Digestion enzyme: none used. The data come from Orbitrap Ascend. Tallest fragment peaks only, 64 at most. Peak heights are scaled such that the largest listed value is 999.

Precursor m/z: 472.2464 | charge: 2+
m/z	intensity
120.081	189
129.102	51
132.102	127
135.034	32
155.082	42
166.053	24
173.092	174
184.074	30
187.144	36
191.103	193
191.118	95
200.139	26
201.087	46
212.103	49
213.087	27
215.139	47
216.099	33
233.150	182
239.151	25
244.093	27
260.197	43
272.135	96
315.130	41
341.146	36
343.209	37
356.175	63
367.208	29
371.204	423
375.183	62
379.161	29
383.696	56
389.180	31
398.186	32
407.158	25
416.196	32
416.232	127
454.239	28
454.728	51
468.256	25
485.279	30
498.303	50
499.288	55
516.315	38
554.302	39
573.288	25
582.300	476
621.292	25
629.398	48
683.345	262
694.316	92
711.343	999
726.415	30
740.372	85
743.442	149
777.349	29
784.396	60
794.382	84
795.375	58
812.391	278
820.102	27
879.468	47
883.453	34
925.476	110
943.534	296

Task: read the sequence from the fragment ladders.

Precursor m/z 472.2464 at 2+ works out to 942.478 Da neutral mass.

y ions in order from the C-terminus, measured from water plus a proton (19.018):
y1 132.102: +113.084 = L/I
y2 233.150: +101.048 = T
y ion 573.288: +340.138 = an unread stretch
Difference between MH+ and the last y ion: 370.20 = an unread stretch

b ladder, read from the N-terminal end, beginning with a proton (1.007):
b2 272.135: +271.128 = possibly D + R
b3 371.204: +99.069 = V
b4 468.256: +97.052 = P
b5 582.300: +114.044 = N
b6 711.343: +129.043 = E
b7 812.391: +101.048 = T
MH+ - H2O - last b ion: 113.08 = L/I

That gives [271.128 Da]VPNETL; these steps do not settle the rest. Read L as L or I.

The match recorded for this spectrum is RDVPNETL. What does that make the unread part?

RD accounts for the 271.128 gap (calc. 271.128).
The peptide's calculated mass is 942.477 Da.

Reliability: high
Fragment matches:
132.10	y1+
233.15	y2+
573.29	y5+
272.14	b2+
371.20	b3+
468.26	b4+
582.30	b5+
711.34	b6+
356.18	b6++
812.39	b7+
215.14	y2-H2O+
694.32	b6-NH3+
794.38	b7-H2O+
398.19	b7-NH3++
343.21	a3+
554.30	a5+
683.35	a6+
784.40	a7+
212.10	PN internal
216.10	NE-CO internal
244.09	NE internal
341.15	PNE internal